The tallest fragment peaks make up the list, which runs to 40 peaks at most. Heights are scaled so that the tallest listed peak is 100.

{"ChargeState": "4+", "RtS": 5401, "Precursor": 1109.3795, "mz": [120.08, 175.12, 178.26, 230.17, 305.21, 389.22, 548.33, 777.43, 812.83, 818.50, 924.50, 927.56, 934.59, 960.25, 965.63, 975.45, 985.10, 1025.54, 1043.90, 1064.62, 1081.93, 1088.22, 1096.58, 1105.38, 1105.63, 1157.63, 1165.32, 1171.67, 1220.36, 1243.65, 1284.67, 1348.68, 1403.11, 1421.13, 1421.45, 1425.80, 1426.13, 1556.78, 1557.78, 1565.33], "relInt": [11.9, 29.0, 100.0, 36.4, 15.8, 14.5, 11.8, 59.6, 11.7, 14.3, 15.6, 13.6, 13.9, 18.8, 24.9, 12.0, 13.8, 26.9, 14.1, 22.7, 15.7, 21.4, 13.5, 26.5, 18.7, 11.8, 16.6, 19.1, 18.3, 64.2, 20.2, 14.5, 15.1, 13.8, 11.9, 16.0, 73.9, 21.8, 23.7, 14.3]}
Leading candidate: [TMTpro]-LK[TMTpro]DEVLK[TMTpro]ETVTQRPGATVPTDFATFPSSAFLR
Estimated confidence: 0.90
Molecular formula: C183[13C]21H328N44[15N]6O58 | Theoretical neutral mass: 4433.4780 Da | Mass error: +2.5 ppm | Intensity explained: 46% | Bond coverage: 12 of 31 | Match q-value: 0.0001 | Protein's organism: Mus musculus | Precursor neutral mass: 4433.489 Da | Order taken from the database: L1-D3, E4-K7, V10-R13, P14-V18, P19-D21, P26-L31
Peak labels: [(175.12, "y1"), (777.43, "y7"), (389.22, "y7^2+"), (924.50, "y8"), (1025.54, "y9"), (1096.58, "y10"), (1243.65, "y11"), (1556.78, "y14"), (1348.68, "y25^2+"), (965.63, "b3"), (934.59, "b8^2+"), (985.10, "b9^2+"), (818.50, "b13^3+"), (960.25, "b18^3+"), (1064.62, "b21^3+"), (548.33, "int K[TMTpro]D"), (120.08, "immonium F"), (305.21, "cleaved tag"), (1557.78, "y14 M+1")]

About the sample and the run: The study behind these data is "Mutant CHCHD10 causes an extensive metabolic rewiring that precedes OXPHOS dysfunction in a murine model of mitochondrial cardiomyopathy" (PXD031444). The sample analysed here came from Mus musculus. The sample: material: heart. Digestion of the proteins employed trypsin. Setup: Orbitrap Fusion Lumos, HCD.